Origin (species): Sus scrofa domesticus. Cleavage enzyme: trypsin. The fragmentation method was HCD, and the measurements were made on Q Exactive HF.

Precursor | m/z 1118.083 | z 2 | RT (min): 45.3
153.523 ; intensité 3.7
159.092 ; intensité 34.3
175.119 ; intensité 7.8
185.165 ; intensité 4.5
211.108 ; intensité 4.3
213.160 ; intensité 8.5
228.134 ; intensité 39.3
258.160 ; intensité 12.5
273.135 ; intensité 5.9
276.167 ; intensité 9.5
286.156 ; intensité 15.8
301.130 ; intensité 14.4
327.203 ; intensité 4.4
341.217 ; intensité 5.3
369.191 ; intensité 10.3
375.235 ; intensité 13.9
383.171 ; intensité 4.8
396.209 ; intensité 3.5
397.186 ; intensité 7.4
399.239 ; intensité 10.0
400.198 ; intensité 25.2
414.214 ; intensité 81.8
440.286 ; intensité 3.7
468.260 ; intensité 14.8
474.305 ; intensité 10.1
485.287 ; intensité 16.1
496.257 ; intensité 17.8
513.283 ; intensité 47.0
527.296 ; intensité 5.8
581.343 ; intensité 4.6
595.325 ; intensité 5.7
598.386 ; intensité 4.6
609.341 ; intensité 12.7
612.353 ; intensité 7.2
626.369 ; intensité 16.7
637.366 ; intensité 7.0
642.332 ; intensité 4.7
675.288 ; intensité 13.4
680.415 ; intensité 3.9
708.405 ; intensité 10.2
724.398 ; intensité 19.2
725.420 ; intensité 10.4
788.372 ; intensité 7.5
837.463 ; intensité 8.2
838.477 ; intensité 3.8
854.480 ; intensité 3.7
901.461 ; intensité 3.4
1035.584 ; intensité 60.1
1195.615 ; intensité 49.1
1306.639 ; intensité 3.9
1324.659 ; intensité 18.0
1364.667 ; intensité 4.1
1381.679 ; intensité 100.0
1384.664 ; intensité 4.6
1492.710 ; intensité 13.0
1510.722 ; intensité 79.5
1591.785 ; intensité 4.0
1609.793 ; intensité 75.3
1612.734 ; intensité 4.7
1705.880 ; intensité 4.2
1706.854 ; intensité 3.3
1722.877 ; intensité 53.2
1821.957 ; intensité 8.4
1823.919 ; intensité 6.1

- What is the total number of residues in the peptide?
  Its length is 19 residues.

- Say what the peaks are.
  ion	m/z
y1+ +R	175.119
y2+ +T	276.167
y3+ +V	375.235
y4+ +V	474.305
y5+ +Y	637.366
y6+ +S	724.398
y9+ +PTL	1035.584
y10+ +C(cam)	1195.615
y11+ +E	1324.659
y12+ +G	1381.679
y13+ +E	1510.722
y14+ +V	1609.793
y15+ +I	1722.877
y16+ +V	1821.957
b2+ +LN	228.134
b3+ +W	414.214
b4+ +V	513.283
b5+ +I	626.369
b7+ +VE	854.480
y11-H2O+	1306.639
y13-H2O+	1492.710
y14-H2O+	1591.785
b2-NH3+	211.108
b3-NH3+	397.186
b4-NH3+	496.257
b5-NH3+	609.341
b6-NH3+	708.405
a4+	485.287
VI-CO internal	185.165
VI internal	213.160
WV-CO internal	258.160
NW-CO internal	273.135
WV internal	286.156
NW internal	301.130
WVI internal	399.239
NWV internal	400.198
imm(W)	159.092

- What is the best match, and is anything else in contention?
  LNWVIVEGEC(cam)PTLSYVVTR, firm, 98%

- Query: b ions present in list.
  b2, b3, b4, b5 and b7.

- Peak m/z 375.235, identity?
  mz=375.235; ion=y3+; description=the last 3 residues (VTR), charge 1+

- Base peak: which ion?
  The ion y12+ accounts for m/z 1381.679: the last 12 residues (GECPTLSYVVTR), charge 1+.

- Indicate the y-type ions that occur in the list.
  y1, y2, y3, y4, y5, y6, y9, y10, y11, y12, y13, y14, y15 and y16.